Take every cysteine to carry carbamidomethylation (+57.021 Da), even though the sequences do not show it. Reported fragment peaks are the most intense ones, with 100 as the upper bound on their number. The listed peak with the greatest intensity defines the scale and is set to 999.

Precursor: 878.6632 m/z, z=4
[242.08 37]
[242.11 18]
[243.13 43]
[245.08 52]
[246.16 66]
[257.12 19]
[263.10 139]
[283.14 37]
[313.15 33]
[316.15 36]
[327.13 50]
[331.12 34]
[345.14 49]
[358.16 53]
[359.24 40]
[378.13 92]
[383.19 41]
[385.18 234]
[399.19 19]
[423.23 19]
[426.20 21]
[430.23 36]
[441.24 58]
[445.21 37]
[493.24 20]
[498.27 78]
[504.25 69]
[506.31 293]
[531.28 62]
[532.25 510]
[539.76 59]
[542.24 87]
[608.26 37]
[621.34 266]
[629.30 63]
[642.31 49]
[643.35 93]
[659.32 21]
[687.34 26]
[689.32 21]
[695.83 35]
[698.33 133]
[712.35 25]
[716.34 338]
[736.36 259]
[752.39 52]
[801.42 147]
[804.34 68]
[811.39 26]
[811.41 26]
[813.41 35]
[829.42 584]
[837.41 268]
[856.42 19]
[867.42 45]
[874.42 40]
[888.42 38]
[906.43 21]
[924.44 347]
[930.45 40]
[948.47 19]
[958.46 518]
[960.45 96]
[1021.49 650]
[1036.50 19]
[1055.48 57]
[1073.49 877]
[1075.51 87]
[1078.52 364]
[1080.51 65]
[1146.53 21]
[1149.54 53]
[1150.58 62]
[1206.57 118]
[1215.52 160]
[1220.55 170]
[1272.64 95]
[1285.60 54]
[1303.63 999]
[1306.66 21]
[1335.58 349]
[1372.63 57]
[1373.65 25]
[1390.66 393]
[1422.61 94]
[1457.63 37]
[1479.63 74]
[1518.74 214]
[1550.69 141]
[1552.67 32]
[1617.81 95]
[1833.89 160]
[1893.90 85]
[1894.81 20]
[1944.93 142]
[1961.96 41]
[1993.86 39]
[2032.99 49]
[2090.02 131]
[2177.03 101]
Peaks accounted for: y_2 +AR (246.16), y_3 +L (359.24), y_4 +F (506.31), y_5 +D (621.34), y_6 +D (736.36), y_7 +T (837.41), y_8 +S (924.44), y_9 +P (1021.49), y_10 +G (1078.52), y_10(2+) (539.76), y_11 +A (1149.54), y_12 +G (1206.57), y_13 +P (1303.63), y_14 +S (1390.66), y_14(2+) (695.83), y_15 +K (1518.74), y_16 +V (1617.81), y_18 +TD (1833.89), y_19 +Q (1961.96), y_20 +A (2032.99), y_21 +G (2090.02), y_22 +S (2177.03), y_23(2+) +D (1146.53), b_3 +(ac)-ADR (385.18), b_4 +F (532.25), b_5 +P (629.30), b_6 +S (716.34), b_7 +L (829.42), b_8 +E (958.46), b_9 +D (1073.49), b_10 +F (1220.55), b_11 +D (1335.58), b_12 +S (1422.61), b_13 +G (1479.63), b_14 +A (1550.69), b_17 +QTD (1894.81), b_18 +V (1993.86), y_8-18 (906.43), y_13-18 (1285.60), y_14-18 (1372.63), y_19-17 (1944.93), y_21-18(2+) (1036.50), y_22-17(2+) (1080.51), b_6-18 (698.33), b_7-18 (811.41), b_9-18 (1055.48), a_4 (504.25), a_7 (801.42), int(SPG) (242.11), int(LE) (243.13), int(ED) (245.08), int(GAQ) (257.12), int(DF) (263.10), int(PGAG) (283.14), int(SPGA) (313.15), int(TDV) (316.15), int(QTD-18) (327.13), int(QTD) (345.14), int(LED) (358.16), int(DFD) (378.13), int(DVKS) (430.23), int(PSLED) (542.24)
Peptide call: (ac)-ADRFPSLEDFDSGAQTDVKSPGAGPSTDDFLAR (0.99)
Modified residues: acetylation on the N-terminus | Calculated mass: 3510.6175 Da | Precursor mass error: +1.8 ppm | Explained intensity: 86% | Cleavages seen: 28 of 32 | Observed mass: 3510.624 Da

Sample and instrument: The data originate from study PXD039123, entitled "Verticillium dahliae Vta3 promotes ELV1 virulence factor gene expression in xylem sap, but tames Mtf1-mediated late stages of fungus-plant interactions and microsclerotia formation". The biological source of the sample is Verticillium dahliae JR2. Recorded for this sample: strain: JR2; material: mycelium; medium: potato dextrose medium; time: 5 days growth; extract: GFP-Trap pull-down eluate. enzyme=trypsin. The spectra were recorded on Q Exactive HF. Multiply charged fragments may be listed at their singly charged m/z, since the data were charge-deconvoluted.